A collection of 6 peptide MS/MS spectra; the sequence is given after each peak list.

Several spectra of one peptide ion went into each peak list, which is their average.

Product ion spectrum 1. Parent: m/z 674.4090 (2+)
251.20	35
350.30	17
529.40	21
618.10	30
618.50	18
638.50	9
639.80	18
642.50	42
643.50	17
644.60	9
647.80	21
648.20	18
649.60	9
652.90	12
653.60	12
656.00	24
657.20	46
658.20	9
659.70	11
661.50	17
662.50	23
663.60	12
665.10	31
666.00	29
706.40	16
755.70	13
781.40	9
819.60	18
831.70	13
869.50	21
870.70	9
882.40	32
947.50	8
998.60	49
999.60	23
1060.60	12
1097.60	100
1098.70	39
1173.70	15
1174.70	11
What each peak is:
529.40 y4
642.50 y5
869.50 y7
998.60 y8
1097.60 y9
618.10 y10++
251.20 b2
350.30 b3
706.40 b6
819.60 b7
947.50 b8
1060.60 b9
1173.70 b10
665.10 precursor-H2O++
643.50 y5 M+1
999.60 y8 M+1
1098.70 y9 M+1
1174.70 b10 M+1
Sequences that fit:
  LHVENIIQILR | secure
Calculated monoisotopic mass: 1346.8034 Da
Share of listed intensity explained: 58%
Bond coverage: 9 of 10

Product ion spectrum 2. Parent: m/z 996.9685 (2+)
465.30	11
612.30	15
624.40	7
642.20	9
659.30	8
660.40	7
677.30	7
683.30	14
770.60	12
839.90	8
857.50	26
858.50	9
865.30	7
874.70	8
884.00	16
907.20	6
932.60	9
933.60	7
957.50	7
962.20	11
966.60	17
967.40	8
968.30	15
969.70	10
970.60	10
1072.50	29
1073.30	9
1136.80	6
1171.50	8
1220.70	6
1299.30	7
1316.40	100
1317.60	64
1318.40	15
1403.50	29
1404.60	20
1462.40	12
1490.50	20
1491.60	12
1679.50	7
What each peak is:
465.30 y4
612.30 y5
683.30 y6
770.60 y7
857.50 y8
1072.50 y10
1316.40 y12
1403.50 y13
1490.50 y14
839.90 y16++
677.30 b7
1136.80 b11
968.30 y9-NH3
659.30 b7-H2O
858.50 y8 M+1
1073.30 y10 M+1
1317.60 y12 M+1
1404.60 y13 M+1
1491.60 y14 M+1
Sequences that fit:
  NLSSTSSPFSQSSAFGNFK | secure
Calculated monoisotopic mass: 1991.9225 Da
Share of listed intensity explained: 68%
Bond coverage: 10 of 18

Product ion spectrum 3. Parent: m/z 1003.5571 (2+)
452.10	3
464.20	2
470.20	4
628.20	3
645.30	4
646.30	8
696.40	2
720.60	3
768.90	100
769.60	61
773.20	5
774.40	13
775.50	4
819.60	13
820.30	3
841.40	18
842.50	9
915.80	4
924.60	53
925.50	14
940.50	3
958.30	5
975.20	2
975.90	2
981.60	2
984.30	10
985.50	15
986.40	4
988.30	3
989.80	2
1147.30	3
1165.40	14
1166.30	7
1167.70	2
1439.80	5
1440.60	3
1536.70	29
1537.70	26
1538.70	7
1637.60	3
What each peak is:
841.40 y7
940.50 y8
1439.80 y13
720.60 y13++
1536.70 y14
768.90 y14++
1637.60 y15
819.60 y15++
924.60 y17++
470.20 b5
1165.40 b12
452.10 b5-H2O
646.30 b7-H2O
820.30 a9
842.50 y7 M+1
1166.30 b12 M+1
1537.70 y14 M+1
Sequences that fit:
  SAPITPPPSFAVPLTNQLR | probable
Calculated monoisotopic mass: 2005.0997 Da
Share of listed intensity explained: 64%
Bond coverage: 6 of 18

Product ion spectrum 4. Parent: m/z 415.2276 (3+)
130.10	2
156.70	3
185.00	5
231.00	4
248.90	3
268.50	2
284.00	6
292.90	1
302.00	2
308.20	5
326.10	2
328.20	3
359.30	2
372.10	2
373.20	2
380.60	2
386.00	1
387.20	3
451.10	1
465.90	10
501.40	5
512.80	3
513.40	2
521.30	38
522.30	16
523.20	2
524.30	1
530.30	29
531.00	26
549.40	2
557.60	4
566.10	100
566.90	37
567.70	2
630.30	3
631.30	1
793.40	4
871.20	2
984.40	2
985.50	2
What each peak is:
501.40 y4
630.30 y5
793.40 y6
465.90 y7++
530.30 y8++
566.10 y9++
185.00 b2
372.10 b6++
984.40 b8
521.30 y8-H2O++
631.30 y5 M+1
Sequences that fit:
  LAEHYEQLLK | secure
Calculated monoisotopic mass: 1242.6608 Da
Share of listed intensity explained: 59%
Bond coverage: 7 of 9

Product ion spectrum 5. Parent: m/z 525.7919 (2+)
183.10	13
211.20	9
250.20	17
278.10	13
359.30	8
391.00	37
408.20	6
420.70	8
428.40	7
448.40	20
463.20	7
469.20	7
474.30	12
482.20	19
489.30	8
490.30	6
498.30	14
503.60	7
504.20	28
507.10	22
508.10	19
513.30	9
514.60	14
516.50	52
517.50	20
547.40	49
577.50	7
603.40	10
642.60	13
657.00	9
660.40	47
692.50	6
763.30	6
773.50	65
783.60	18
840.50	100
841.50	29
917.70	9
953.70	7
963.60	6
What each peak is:
448.40 y3
547.40 y4
660.40 y5
773.50 y6
278.10 b2
391.00 b3
504.20 b4
603.40 b5
763.30 b6
250.20 a2
516.50 precursor-H2O++
Sequences that fit:
  NYLLVC[Carbamidomethyl]LR | secure
Calculated monoisotopic mass: 1049.5692 Da
Share of listed intensity explained: 45%
Bond coverage: 5 of 7

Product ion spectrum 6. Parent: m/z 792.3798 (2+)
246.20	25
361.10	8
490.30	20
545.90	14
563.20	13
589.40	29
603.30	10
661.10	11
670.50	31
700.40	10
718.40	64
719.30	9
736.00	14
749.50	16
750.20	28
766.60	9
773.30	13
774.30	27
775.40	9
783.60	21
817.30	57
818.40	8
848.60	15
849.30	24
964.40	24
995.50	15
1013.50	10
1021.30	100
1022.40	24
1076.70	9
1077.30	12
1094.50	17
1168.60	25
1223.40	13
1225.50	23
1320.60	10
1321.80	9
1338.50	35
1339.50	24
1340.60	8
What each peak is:
246.20 y2
361.10 y3
490.30 y4
589.40 y5
718.40 y6
817.30 y7
964.40 y8
1021.30 y9
1168.60 y10
1225.50 y11
670.50 y12++
736.00 y13++
563.20 b5
995.50 b9
1094.50 b10
1223.40 b11
1338.50 b12
700.40 y6-H2O
603.30 b6-NH3
750.20 b7-NH3
849.30 b8-NH3
1077.30 b10-NH3
1320.60 b12-H2O
783.60 precursor-H2O++
719.30 y6 M+1
818.40 y7 M+1
1022.40 y9 M+1
Sequences that fit:
  LMNGFGFVEVEDAR | secure
Calculated monoisotopic mass: 1582.7450 Da
Share of listed intensity explained: 79%
Bond coverage: 12 of 13

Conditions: Derived from Schizosaccharomyces pombe. Fragmented by CID. Expect fragment mass errors of up to 0.5 m/z.